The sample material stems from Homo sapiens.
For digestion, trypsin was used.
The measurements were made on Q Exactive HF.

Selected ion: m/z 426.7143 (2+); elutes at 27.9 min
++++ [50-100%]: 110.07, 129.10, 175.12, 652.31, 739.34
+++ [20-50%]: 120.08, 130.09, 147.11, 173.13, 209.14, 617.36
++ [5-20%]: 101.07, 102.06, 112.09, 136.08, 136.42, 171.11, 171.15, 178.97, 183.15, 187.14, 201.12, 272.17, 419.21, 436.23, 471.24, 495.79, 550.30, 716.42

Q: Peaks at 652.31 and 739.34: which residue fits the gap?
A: The spacing of 87.03 matches serine (S), whose residue mass is 87.03.

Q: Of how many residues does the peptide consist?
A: It contains 7 residues.

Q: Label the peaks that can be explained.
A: y_6 = 739.34; y_5 = 652.31; y_1 = 175.12; a_2 = 173.13; immonium F = 120.08; y_3 = 436.23; b_2 = 201.12; y_3-NH3 = 419.21; immonium R-NH3 = 112.09; immonium E = 102.06

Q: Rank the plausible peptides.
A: LSSENFR
Assignment confidence: 0.90
Alternatives: none

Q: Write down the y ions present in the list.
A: y1, y3, y5 and y6.